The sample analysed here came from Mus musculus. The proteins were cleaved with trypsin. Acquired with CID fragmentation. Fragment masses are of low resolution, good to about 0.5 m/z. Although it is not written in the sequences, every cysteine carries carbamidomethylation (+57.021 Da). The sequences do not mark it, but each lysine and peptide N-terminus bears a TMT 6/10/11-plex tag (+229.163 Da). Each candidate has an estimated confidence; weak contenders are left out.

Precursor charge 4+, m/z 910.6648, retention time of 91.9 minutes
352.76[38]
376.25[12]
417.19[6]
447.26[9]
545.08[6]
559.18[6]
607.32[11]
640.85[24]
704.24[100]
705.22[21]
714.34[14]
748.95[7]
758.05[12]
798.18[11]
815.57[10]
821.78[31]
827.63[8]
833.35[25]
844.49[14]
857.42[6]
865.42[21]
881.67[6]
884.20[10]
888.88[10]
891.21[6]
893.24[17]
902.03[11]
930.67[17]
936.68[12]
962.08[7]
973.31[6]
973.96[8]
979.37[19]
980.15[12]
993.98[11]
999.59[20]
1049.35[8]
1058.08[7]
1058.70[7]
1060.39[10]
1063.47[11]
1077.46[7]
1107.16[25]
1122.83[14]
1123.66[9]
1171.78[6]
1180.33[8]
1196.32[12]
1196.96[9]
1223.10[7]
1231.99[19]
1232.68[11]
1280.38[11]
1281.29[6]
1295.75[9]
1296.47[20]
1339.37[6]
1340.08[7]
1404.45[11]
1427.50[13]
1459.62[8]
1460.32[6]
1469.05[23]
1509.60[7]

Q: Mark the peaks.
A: {"y1 +K": 376.25, "y2 +A": 447.26, "y3 +C": 607.32, "y4 +P": 704.24, "y4^2+": 352.76, "y5 +E": 833.35, "y5^2+": 417.19, "y15^2+": 999.59, "y16^2+ +Q": 1063.47, "y17^2+ +S": 1107.16, "y18^2+ +F": 1180.33, "b6": 844.49, "b8 +SE": 1060.39, "b10 +GY": 1280.38, "b10^2+": 640.85, "b11 +F": 1427.50, "b13^2+ +SQ": 821.78, "b14^2+ +S": 865.42, "b16^2+ +QE": 993.98, "b17^2+ +E": 1058.70, "b18^2+ +E": 1122.83, "b19^2+ +F": 1196.32, "b20^2+ +A": 1231.99, "b21^2+ +Q": 1296.47, "b22^2+ +S": 1339.37, "b23^2+ +E": 1404.45, "b24^2+ +E": 1469.05, "b20-H2O^2+": 1223.10, "b24-H2O^2+": 1459.62, "y4 M+1": 705.22, "b10 M+1": 1281.29}

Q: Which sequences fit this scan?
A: EGTQQASEGYFSQSQEEEFAQSEEPCAK (firm, 99%)

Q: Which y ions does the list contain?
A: y1, y2, y3, y4, y5, y15, y16, y17 and y18.

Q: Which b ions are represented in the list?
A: b6, b8, b10, b11, b13, b14, b16, b17, b18, b19, b20, b21, b22, b23 and b24.

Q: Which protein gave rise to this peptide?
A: Drebrin (Dbn1, A0A0R4J1E3), residues 600 to 627.